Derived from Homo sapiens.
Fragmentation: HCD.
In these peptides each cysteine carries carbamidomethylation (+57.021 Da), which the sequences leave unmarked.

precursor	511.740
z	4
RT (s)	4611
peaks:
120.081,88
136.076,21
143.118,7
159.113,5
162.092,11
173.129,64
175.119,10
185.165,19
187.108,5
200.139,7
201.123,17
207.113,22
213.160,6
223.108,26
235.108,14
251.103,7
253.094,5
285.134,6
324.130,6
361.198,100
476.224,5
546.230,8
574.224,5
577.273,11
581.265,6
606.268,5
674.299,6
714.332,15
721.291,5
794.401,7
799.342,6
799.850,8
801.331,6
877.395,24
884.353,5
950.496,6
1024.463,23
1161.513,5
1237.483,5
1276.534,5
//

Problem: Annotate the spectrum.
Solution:
361.198: y2
120.081: imm. F
173.129: int(SI-CO)
223.108: int(SY-CO)
877.395: y6
1024.463: y7
207.113: a2
136.076: imm. Y
185.165: int(IV-CO)
201.123: int(SI)
714.332: y5
235.108: b2
577.273: y4
175.119: y1
799.850: y12^2 M+1
251.103: int(SY)
799.342: y12^2
285.134: int(HF)
324.130: int(ADH)
674.299: y10^2
213.160: int(IV)
581.265: y8^2
253.094: int(DH)
476.224: y3
187.108: int(VS)
159.113: int(VS-CO)
1161.513: y8

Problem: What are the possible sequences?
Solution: FSIVSYADHFYHTDWR - 99%

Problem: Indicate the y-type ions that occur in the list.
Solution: y1, y2, y3, y4, y5, y6, y7, y8, y10 and y12.